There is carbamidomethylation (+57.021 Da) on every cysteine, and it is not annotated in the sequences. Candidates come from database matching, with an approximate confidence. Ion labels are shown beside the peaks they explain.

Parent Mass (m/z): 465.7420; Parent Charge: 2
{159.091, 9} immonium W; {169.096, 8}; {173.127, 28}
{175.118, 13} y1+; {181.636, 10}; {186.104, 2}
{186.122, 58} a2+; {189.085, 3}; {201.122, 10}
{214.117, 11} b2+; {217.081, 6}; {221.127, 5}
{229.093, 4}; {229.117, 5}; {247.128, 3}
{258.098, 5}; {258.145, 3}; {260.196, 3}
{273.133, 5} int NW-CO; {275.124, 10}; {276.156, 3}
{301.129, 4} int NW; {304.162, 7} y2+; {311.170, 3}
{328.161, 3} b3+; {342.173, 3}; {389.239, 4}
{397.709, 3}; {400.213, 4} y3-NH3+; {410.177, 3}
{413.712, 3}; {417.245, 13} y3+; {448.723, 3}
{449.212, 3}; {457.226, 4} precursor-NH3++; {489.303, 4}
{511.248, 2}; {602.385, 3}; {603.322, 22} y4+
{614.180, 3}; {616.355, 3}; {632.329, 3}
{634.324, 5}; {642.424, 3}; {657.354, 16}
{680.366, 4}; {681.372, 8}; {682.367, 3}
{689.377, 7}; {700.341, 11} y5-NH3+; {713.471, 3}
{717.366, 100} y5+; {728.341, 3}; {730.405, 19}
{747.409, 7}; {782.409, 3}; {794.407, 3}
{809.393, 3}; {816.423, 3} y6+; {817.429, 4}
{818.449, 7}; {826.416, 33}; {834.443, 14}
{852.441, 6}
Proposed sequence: NVNWIER
How sure: very high, 99%
Modified residues: none | Mass error: -2.6 ppm | Backbone bonds with an ion: 6 of 6 | Protein: Imitation switch two complex protein 1 (ITC1, P53125) | Species: Saccharomyces cerevisiae | Precursor neutral mass: 929.469 Da | Order taken from the database: none

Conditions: The sample comes from Saccharomyces cerevisiae. Sample conditions: strain: BY4741; material: isolated vacuoles; genotype: vps35 deletion; time: stationary phase. Protease: trypsin. The fragmentation method was HCD, and the measurements were made on Orbitrap Eclipse.